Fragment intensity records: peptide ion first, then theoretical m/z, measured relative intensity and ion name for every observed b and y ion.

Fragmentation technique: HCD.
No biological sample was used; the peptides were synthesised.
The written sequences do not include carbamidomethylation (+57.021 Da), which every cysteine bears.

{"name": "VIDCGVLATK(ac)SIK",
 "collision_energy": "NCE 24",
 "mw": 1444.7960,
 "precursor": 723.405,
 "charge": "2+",
 "mz_values": [147.113,213.160,260.197,328.187,345.213,347.229,488.217,517.334,545.239,559.816,617.329,618.382,644.307,673.871,689.419,757.391,802.503,828.428,901.572,929.476,958.593,1099.582,1118.624,1186.614,1233.651,1346.735],
 "intensity_values": [60,310,30,200,50,90,80,90,170,140,250,290,300,110,569,120,999,70,170,20,490,20,260,10,999,10],
 "annotation": ["y(1)","b(2)","y(2)","b(3)","y(6)^2","y(3)","b(4)","y(4)","b(5)","y(10)^2","y(11)^2","y(5)","b(6)","y(12)^2","y(6)","b(7)","y(7)","b(8)","y(8)","b(9)","y(9)","b(10)","y(10)","b(11)","y(11)","y(12)"]}

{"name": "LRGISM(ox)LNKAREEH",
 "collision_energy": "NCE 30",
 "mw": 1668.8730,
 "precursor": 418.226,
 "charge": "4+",
 "mz_values": [156.077,264.169,270.192,285.119,295.151,321.154,327.214,332.846,337.686,381.857,385.201,410.868,440.298,442.223,462.594,498.765,505.608,519.604,527.330,570.263,572.282,615.798,641.300,674.365,769.395,883.438],
 "intensity_values": [513,135,81,81,27,108,216,81,54,81,378,243,621,999,27,891,81,54,459,54,135,135,189,216,81,54],
 "annotation": ["y(1)","b(5)^2","b(2)","y(2)","y(7)^3","y(5)^2","b(3)","y(8)^3","b(6)^2","y(9)^3","y(6)^2","y(10)^3","b(4)","y(7)^2","b(12)^3","y(8)^2","b(13)^3","y(13)^3","b(5)","y(4)","y(9)^2","y(10)^2","y(5)","b(6)","y(6)","y(7)"]}

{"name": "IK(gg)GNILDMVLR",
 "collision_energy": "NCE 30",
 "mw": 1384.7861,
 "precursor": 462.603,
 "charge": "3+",
 "mz_values": [175.119,259.660,288.203,356.229,387.271,413.251,518.312,527.294,633.339,640.378,746.423,868.489],
 "intensity_values": [70,10,80,20,140,10,260,230,999,579,110,40],
 "annotation": ["y(1)","y(4)^2","y(2)","b(2)","y(3)","b(3)","y(4)","b(4)","y(5)","b(5)","y(6)","b(7)"]}

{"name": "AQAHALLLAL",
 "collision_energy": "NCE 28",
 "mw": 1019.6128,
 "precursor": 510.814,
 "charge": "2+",
 "mz_values": [132.102,200.103,203.139,296.664,316.223,353.206,408.199,409.748,445.266,479.236,592.320,705.404,818.488,889.525],
 "intensity_values": [589,20,779,10,40,90,60,150,40,140,320,999,859,350],
 "annotation": ["y(1)","b(2)","y(2)","b(6)^2","y(3)","b(7)^2","b(4)","b(8)^2","b(9)^2","b(5)","b(6)","b(7)","b(8)","b(9)"]}

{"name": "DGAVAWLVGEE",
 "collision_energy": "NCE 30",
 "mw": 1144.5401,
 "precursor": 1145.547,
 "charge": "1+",
 "mz_values": [173.056,244.093,334.124,343.161,414.198,433.193,600.278,713.362,732.356,812.430],
 "intensity_values": [80,330,120,500,889,170,999,699,120,190],
 "annotation": ["b(2)","b(3)","y(3)","b(4)","b(5)","y(4)","b(6)","b(7)","y(6)","b(8)"]}

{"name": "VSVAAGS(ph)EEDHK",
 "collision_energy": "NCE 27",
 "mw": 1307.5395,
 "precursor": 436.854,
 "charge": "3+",
 "mz_values": [147.113,187.108,284.172,476.674,512.193,528.241,561.727,605.243,657.284,881.304,952.341,1023.378],
 "intensity_values": [210,999,260,310,649,100,260,260,60,120,160,200],
 "annotation": ["y(1)","b(2)","y(2)","y(8)^2","y(9)^2","y(4)","y(10)^2","y(11)^2","y(5)","y(7)","y(8)","y(9)"]}

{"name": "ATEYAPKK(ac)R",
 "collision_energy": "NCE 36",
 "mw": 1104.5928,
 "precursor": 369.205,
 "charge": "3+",
 "mz_values": [173.092,175.119,237.163,285.690,321.208,345.224,402.740,473.319,570.372,641.409,804.473],
 "intensity_values": [50,480,10,589,110,190,20,270,999,370,200],
 "annotation": ["b(2)","y(1)","y(3)^2","y(4)^2","y(5)^2","y(2)","y(6)^2","y(3)","y(4)","y(5)","y(6)"]}

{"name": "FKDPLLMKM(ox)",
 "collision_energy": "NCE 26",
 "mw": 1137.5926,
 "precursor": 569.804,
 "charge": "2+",
 "mz_values": [166.053,276.171,294.148,374.708,391.198,425.189,432.222,487.281,488.250,496.269,601.334,651.357,714.419,748.410,845.459,863.437,973.554,991.531],
 "intensity_values": [240,450,170,20,629,200,10,20,10,180,50,30,120,999,160,769,120,20],
 "annotation": ["y(1)","b(2)","y(2)","y(6)^2","b(3)","y(3)","y(7)^2","b(8)^2","b(4)","y(8)^2","b(5)","y(5)","b(6)","y(6)","b(7)","y(7)","b(8)","y(8)"]}

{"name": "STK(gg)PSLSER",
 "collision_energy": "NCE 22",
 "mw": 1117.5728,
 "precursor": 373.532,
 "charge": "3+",
 "mz_values": [175.119,189.087,196.100,216.116,252.642,304.162,308.158,344.685,391.194,431.225,465.754,504.278,516.278,528.278,591.310,615.310,688.362,728.394],
 "intensity_values": [90,100,80,20,50,100,20,529,999,200,290,250,30,20,250,130,320,20],
 "annotation": ["y(1)","b(2)","y(3)^2","b(3)^2","y(4)^2","y(2)","b(5)^2","y(6)^2","y(3)","b(3)","y(7)^2","y(4)","y(8)^2","b(4)","y(5)","b(5)","y(6)","b(6)"]}

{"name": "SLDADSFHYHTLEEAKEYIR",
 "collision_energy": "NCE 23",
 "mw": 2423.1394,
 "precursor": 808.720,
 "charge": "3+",
 "mz_values": [201.123,961.973,1112.519],
 "intensity_values": [333,333,999],
 "annotation": ["b(2)","y(15)^2","y(18)^2"]}

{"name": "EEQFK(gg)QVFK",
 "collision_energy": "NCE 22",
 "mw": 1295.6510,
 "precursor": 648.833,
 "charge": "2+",
 "mz_values": [147.113,259.092,294.181,387.151,393.250,455.761,519.790,521.308,534.219,584.311,763.446,776.357,904.416,910.515,1003.484,1038.573,1150.553,1167.616],
 "intensity_values": [649,310,999,390,400,120,949,879,140,210,819,150,50,739,200,350,190,10],
 "annotation": ["y(1)","b(2)","y(2)","b(3)","y(3)","y(6)^2","y(7)^2","y(4)","b(4)","y(8)^2","y(5)","b(5)","b(6)","y(6)","b(7)","y(7)","b(8)","y(8)"]}

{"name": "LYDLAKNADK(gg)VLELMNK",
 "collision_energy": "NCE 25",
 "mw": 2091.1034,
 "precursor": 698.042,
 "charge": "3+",
 "mz_values": [147.113,261.156,277.155,392.182,502.756,505.280,544.810,576.303,602.324,623.825,634.323,637.842,673.359,694.864,704.398,729.901,747.407,758.911,794.430,818.441,846.475,850.972,889.478,908.485,973.506,990.017,1004.505],
 "intensity_values": [70,110,220,240,20,110,80,50,30,130,200,20,160,30,30,100,380,130,360,50,380,230,60,999,50,240,100],
 "annotation": ["y(1)","y(2)","b(2)","b(3)","b(9)^2","y(4)","y(8)^2","b(5)","y(9)^2","b(10)^2","y(5)","y(10)^2","b(11)^2","y(11)^2","b(6)","b(12)^2","y(6)","y(12)^2","y(13)^2","b(7)","y(7)","y(14)^2","b(8)","y(15)^2","b(16)^2","y(16)^2","b(9)"]}